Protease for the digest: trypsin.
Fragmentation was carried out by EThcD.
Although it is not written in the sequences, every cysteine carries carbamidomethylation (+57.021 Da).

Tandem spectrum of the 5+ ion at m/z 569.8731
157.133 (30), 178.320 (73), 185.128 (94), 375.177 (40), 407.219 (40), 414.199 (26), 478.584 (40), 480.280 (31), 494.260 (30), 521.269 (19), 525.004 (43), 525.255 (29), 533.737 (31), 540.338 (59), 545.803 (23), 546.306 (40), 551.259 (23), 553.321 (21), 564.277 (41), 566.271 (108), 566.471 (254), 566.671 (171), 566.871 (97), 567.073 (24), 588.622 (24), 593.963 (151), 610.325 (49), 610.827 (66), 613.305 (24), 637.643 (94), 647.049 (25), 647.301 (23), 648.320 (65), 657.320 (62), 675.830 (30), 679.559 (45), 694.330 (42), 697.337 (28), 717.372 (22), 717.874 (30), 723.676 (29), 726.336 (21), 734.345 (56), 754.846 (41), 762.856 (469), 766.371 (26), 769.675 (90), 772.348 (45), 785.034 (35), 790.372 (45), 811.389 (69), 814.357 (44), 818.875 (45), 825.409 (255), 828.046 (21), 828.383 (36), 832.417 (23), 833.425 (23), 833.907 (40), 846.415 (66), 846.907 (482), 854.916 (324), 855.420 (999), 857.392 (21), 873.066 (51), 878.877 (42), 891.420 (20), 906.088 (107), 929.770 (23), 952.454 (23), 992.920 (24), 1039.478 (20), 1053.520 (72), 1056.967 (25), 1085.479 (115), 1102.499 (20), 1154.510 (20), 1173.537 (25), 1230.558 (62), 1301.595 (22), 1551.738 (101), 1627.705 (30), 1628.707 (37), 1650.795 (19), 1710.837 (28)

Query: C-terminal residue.
Lysine, i.e. K.

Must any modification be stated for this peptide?
No.

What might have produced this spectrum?
IFSEQGSWMSDQDVEGGNKGHRPGVK
Assignment confidence: confident

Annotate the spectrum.
407.219  z(12)+++
478.584  z(14)+++
494.260  c(4)
521.269  z(15)+++
540.338  z(5)
545.803  z(11)++
566.271  parent-H2O^5
566.471  parent-NH3^5
566.671  parent-NH3^5 13C
566.871  parent-NH3^5 13C2
567.073  parent-NH3^5 13C3
588.622  z(17)+++
593.963  y(17)+++
610.325  z(12)++
610.827  z(12)++ 13C
637.643  y(18)+++
694.330  z(19)+++
717.372  z(14)++
717.874  z(14)++ 13C
766.371  c(7)
769.675  c(21)+++
785.034  z(22)+++
790.372  y(22)+++
828.046  z(23)+++
828.383  z(23)+++ 13C
873.066  c(24)+++
906.088  c(25)+++
952.454  c(8)
1056.967  c(19)++
1085.479  c(20)++
1627.705  c(14)
1628.707  c(14) 13C

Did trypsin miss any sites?
The missed-cleavage count is 1, with no cut after K19.